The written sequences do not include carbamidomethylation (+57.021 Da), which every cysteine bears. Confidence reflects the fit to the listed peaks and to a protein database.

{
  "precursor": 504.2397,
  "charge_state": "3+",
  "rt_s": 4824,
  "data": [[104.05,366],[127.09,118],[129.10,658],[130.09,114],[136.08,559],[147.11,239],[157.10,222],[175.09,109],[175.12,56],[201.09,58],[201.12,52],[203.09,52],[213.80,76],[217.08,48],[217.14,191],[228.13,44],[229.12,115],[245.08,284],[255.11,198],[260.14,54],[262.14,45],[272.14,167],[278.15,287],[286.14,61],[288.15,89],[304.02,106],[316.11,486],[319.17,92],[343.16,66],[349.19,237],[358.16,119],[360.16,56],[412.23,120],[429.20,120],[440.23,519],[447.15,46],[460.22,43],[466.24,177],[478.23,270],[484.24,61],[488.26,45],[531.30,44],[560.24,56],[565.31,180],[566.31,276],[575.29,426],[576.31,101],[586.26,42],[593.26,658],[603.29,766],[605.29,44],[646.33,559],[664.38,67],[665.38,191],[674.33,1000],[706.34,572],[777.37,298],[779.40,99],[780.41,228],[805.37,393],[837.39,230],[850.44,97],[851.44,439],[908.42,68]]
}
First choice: DRPAYAMIDEAMK (confident)
Mods: none | Molecular formula: C64H103N17O21S2 | Calculated mass: 1509.6956 Da | Matched intensity: 76% | Bond coverage: 10 of 12 | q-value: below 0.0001 | Protein's organism: Helicobacter cinaedi | Residues the ladder does not order: D1-R2, P3-A4
Peak labels: imm(M) (104.05), y1-H2O (129.10), y1-NH3 (130.09), imm(Y) (136.08), y1 (147.11), int(AM-CO) (175.09), int(EA) (201.09), int(ID-CO) (201.12), int(AM) (203.09), int(DE-CO) (217.08), int(ID) (229.12), int(DE) (245.08), b2-NH3 (255.11), y2-H2O (260.14), b2 (272.14), y2 (278.15), int(DEA) (316.11), y3 (349.19), int(IDE) (358.16), int(MID) (360.16), a4 (412.23), int(IDEA) (429.20), b4 (440.23), int(DEAM) (447.15), y4 (478.23), int(RPAY) (488.26), a5 (575.29), b5-NH3 (586.26), y5 (593.26), b5 (603.29), a6 (646.33), b6 (674.33), y6 (706.34), a7 (777.37), b7 (805.37), y7 (837.39), y8 (908.42)
Another precursor seems to contribute: GVADVVFGSR [z=2] - b2 (157.10), y1 (175.12), b3 (228.13), y3 (319.17), b4 (343.16), y4 (466.24), y5 (565.31), y6 (664.38), y8 (850.44)

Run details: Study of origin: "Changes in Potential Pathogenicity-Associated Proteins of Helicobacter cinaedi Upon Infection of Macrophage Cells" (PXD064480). The specimen is from Helicobacter cinaedi CCUG 18818 = ATCC BAA-847. Sample details: strain: ATCC BAA-847. Peptides were generated by digestion with trypsin. The experiment used Q Exactive HF as its mass spectrometer.